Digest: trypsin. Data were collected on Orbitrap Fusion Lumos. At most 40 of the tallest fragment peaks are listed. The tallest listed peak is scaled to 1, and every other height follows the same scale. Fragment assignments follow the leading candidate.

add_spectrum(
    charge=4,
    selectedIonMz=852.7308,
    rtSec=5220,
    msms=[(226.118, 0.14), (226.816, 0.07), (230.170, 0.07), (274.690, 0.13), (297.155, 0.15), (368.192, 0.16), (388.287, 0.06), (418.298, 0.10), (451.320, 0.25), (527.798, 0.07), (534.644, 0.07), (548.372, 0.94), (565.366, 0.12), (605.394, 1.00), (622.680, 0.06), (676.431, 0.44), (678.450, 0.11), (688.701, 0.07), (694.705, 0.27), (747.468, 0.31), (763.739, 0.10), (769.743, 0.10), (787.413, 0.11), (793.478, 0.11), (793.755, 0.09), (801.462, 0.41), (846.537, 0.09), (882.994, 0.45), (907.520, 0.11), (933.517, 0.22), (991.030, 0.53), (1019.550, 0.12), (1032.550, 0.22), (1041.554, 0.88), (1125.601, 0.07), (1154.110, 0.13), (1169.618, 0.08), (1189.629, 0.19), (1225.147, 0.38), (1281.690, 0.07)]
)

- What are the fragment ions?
  451.320 (y1); 548.372 (y2); 274.690 (y2++); 605.394 (y3); 676.431 (y4); 747.468 (y5); 846.537 (y6); 418.298 (b1); 565.366 (b2); 678.450 (b3); 793.478 (b4); 907.520 (b5); 1169.618 (b7); 801.462 (b8++); 882.994 (b9++); 933.517 (b10++); 991.030 (b11++); 1041.554 (b12++); 1125.601 (b14++); 1154.110 (b15++); 1189.629 (b16++); 1225.147 (b17++); 1281.690 (b18++); 1032.550 (b12-H2O++); 226.118 (internal-PAG); 297.155 (internal-PAGA); 368.192 (internal-PAGAA)

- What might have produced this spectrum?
  [TMTpro]-LFIDNFDK[TMTpro]YTDTPAGAALVAAGPK[TMTpro] (confident)

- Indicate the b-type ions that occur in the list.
  b1, b2, b3, b4, b5, b7, b8, b9, b10, b11, b12, b14, b15, b16, b17 and b18.

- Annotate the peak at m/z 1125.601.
  m/z 1125.601 is b14++: the first 14 residues (LFIDNFDKYTDTPA), charge 2+.